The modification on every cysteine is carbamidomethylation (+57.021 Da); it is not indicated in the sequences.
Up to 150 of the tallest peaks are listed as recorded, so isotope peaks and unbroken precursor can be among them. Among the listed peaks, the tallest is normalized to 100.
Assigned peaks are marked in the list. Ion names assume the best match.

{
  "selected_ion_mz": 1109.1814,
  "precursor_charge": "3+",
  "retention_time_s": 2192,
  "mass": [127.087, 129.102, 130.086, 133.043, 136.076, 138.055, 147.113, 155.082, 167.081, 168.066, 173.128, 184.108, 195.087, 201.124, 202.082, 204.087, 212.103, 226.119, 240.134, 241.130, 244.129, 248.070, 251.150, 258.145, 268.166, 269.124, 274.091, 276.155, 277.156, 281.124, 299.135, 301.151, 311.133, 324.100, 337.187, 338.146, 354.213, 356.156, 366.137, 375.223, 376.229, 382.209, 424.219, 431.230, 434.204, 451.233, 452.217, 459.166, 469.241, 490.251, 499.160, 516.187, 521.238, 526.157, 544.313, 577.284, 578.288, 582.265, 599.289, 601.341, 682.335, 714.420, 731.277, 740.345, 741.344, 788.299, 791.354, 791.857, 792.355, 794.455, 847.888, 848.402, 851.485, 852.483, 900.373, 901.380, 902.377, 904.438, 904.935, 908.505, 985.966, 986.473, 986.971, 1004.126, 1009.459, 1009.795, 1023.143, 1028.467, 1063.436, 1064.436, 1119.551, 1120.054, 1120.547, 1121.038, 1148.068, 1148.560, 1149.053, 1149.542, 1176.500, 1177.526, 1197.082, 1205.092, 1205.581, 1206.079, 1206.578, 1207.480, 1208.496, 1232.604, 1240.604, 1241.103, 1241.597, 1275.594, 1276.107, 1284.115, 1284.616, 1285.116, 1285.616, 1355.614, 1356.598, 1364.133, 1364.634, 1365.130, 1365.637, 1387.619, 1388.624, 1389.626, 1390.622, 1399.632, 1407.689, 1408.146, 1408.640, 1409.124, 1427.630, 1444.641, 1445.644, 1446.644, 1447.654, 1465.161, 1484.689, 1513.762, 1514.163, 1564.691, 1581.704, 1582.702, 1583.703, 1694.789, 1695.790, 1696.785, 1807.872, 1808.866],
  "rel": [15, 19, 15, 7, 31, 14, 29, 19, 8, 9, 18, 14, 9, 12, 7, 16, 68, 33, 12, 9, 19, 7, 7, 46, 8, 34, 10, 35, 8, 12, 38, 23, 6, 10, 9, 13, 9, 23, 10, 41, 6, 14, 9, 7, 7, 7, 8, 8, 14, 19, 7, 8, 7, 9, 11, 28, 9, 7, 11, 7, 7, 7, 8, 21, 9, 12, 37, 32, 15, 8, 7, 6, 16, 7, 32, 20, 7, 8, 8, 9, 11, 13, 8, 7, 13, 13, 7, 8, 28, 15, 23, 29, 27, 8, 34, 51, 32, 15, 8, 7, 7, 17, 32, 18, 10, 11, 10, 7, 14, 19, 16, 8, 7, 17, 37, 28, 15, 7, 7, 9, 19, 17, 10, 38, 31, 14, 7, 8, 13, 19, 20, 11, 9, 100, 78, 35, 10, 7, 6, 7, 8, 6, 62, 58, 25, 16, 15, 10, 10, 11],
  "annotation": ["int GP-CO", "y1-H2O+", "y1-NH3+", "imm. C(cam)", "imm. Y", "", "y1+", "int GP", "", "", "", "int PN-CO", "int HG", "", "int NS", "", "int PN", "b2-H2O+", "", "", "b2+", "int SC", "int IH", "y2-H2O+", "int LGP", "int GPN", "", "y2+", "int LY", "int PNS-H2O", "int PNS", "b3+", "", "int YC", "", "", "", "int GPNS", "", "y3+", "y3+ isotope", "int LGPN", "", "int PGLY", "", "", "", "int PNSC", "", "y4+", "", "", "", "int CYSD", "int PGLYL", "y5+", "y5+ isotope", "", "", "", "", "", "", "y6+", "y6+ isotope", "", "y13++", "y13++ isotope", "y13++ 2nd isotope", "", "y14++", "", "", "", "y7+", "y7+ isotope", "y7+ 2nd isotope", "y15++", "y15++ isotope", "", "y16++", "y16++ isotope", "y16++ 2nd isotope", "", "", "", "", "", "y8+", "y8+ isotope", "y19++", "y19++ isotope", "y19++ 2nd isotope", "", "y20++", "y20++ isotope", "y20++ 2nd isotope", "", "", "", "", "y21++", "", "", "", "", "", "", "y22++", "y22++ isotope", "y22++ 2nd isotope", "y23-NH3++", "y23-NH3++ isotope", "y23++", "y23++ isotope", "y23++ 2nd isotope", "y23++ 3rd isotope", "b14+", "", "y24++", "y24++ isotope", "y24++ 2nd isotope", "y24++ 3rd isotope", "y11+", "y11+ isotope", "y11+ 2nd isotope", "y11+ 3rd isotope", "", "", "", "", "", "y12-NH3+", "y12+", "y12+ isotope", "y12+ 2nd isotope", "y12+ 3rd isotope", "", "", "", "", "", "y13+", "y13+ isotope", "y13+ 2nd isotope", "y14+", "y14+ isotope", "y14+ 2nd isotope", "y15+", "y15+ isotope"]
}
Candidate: [Carbamyl]-SLGPNSCSANGPGLYLIHGPNLYCYSDVEK
Match probability: 80%
Close rivals: nothing close
Observed mass: 3324.522 Da

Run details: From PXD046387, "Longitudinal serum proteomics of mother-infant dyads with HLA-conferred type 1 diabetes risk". The sample material stems from Homo sapiens. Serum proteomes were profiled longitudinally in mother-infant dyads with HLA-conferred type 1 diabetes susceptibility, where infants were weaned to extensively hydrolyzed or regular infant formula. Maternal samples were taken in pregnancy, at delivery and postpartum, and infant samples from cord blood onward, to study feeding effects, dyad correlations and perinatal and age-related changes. Sample details: material: serum; clinical group: HLA-conferred type 1 diabetes risk; time: time of delivery. Cleaved with trypsin. Data were collected with HCD fragmentation on Q Exactive HF.